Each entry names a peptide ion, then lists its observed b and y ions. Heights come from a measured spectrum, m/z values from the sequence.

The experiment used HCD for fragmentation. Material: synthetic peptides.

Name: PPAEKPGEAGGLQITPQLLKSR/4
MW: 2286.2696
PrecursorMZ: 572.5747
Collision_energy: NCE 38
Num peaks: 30
175.119 125 y1
195.113 28 b2
262.147 63 b5^2
262.151 63 y2
266.150 24 b3
308.711 14 y5^2
372.740 22 y6^2
390.246 113 y3
395.193 73 b4
421.266 354 y7^2
439.224 32 b9^2
467.735 16 b10^2
471.790 98 y8^2
496.246 235 b11^2
503.330 213 y4
523.287 87 b5
552.788 353 b12^2
616.414 257 y5
616.817 402 b13^2
673.359 66 b14^2
744.473 128 y6
806.404 49 b8
841.525 999 y7
877.441 33 b9
883.002 21 y17^2
942.573 158 y8
991.484 22 b11
1055.657 67 y9
1104.568 67 b12
1232.627 24 b13

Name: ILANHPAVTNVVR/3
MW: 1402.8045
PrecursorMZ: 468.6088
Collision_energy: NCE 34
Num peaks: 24
175.119 85 y1
227.175 79 b2
274.187 26 y2
298.213 2 b3
359.206 4 b7^2
373.256 25 y3
412.255 2 b4
428.256 124 y8^2
487.299 49 y4
496.785 120 y9^2
549.314 14 b5
553.807 34 y10^2
588.346 115 y5
589.325 121 y11^2
645.867 180 y12^2
646.367 105 b6
687.415 91 y6
717.404 7 b7
758.452 125 y7
816.473 4 b8
855.505 999 y8
992.564 24 y9
1031.563 2 b10
1106.607 5 y10

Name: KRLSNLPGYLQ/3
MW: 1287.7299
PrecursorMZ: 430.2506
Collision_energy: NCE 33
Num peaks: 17
147.076 999 y1
260.160 102 y2
285.203 8 b2
300.185 3 b5^2
356.727 48 b6^2
398.287 7 b3
405.253 23 b7^2
433.764 166 b8^2
485.319 5 b4
515.296 190 b9^2
571.838 13 b10^2
577.298 11 y5
599.362 51 b5
712.446 110 b6
809.499 2 b7
866.521 110 b8
1029.584 85 b9

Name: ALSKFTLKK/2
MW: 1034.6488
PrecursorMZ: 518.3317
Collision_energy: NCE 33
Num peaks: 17
147.113 549 y1
185.128 378 b2
272.160 74 b3
275.208 195 y2
382.755 69 y6^2
388.292 81 y3
400.255 57 b4
426.271 422 y7^2
482.813 215 y8^2
489.340 194 y4
547.324 102 b5
636.408 511 y5
648.372 115 b6
761.456 175 b7
764.503 210 y6
851.535 999 y7
889.551 55 b8

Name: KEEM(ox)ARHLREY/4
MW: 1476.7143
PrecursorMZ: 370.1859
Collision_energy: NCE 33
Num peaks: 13
182.081 180 y1
290.658 34 y4^2
315.507 51 y7^3
337.840 64 b8^3
359.188 241 y5^2
437.238 251 y6^2
467.225 731 y3
472.757 747 y7^2
506.256 151 b8^2
546.274 193 y8^2
580.309 999 y4
610.796 149 y9^2
717.368 370 y5

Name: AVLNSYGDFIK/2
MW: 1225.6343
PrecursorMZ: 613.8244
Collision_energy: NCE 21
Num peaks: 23
147.113 104 y1
171.113 699 b2
260.197 38 y2
284.197 306 b3
398.240 110 b4
407.265 43 y3
415.208 3 y7^2
472.230 27 y8^2
485.272 86 b5
522.292 33 y4
528.772 999 y9^2
578.306 71 y10^2
579.314 228 y5
648.335 29 b6
705.357 7 b7
742.377 249 y6
820.384 16 b8
829.409 390 y7
943.452 667 y8
967.452 14 b9
1056.536 664 y9
1080.536 29 b10
1155.604 2 y10

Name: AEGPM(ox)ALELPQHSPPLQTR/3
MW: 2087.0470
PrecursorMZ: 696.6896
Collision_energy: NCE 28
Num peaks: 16
175.119 192 y1
201.087 476 b2
356.211 197 y6^2
468.257 261 y8^2
580.812 641 y10^2
637.354 435 y11^2
701.875 525 y12^2
711.415 999 y6
758.418 601 y13^2
793.936 648 y14^2
798.447 455 y7
867.454 287 y15^2
915.980 198 y16^2
935.506 134 y8
944.491 424 y17^2
1160.617 164 y10

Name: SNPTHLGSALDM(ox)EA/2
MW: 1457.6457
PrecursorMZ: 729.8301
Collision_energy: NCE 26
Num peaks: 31
202.082 433 b2
219.098 136 y2
299.135 13 b3
354.177 6 b7^2
366.133 365 y3
400.183 26 b4
433.212 8 b9^2
481.160 317 y4
489.754 13 b10^2
530.242 17 y10^2
537.242 119 b5
547.267 240 b11^2
594.244 132 y5
620.785 428 b12^2
629.293 999 y12^2
650.326 236 b6
665.281 58 y6
685.306 434 b13^2
686.314 27 y13^2
707.347 120 b7
752.313 38 y7
794.379 140 b8
809.335 71 y8
865.416 279 b9
922.419 67 y9
978.500 618 b10
1059.478 58 y10
1093.527 516 b11
1160.525 29 y11
1240.563 303 b12
1257.578 371 y12

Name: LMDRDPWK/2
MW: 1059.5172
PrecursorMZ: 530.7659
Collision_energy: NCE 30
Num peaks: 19
147.113 177 y1
245.132 19 b2
316.147 18 b5^2
333.192 122 y2
351.190 21 y5^2
360.159 13 b3
364.673 10 b6^2
408.704 9 y6^2
430.245 550 y3
457.713 13 b7^2
474.224 36 y7^2
516.260 35 b4
545.272 4 y4
631.287 999 b5
701.373 27 y5
728.340 76 b6
816.400 119 y6
914.419 213 b7
947.440 74 y7

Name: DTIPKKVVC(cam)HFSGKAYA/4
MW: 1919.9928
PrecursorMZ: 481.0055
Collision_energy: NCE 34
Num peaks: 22
217.082 523 b2
253.118 229 y2
324.155 37 y3
440.719 116 y8^2
452.250 47 y4
498.934 80 y13^3
509.272 115 y5
520.735 117 y9^2
531.285 999 y14^3
555.314 99 b5
568.980 155 y15^3
570.269 130 y10^2
589.821 124 b10^2
596.304 260 y6
611.322 50 b16^3
619.803 113 y11^2
683.850 293 y12^2
743.372 179 y7
747.898 150 y13^2
796.424 129 y14^2
880.431 50 y8
1238.599 32 y11

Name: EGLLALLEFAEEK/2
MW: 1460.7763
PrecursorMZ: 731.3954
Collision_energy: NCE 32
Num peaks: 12
187.071 363 b2
276.155 183 y2
300.155 639 b3
413.239 161 b4
476.235 236 y4
484.277 257 b5
623.304 257 y5
752.346 343 y6
865.430 883 y7
978.514 999 y8
1049.551 841 y9
1162.635 264 y10

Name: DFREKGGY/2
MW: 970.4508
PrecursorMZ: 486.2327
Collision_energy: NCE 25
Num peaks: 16
182.081 89 y1
239.103 58 y2
263.103 14 b2
296.124 35 y3
355.185 15 y6^2
367.185 33 b6^2
395.696 79 b7^2
419.204 12 b3
424.219 16 y4
428.719 999 y7^2
548.246 14 b4
553.262 14 y5
676.341 103 b5
709.363 16 y6
733.363 30 b6
790.384 40 b7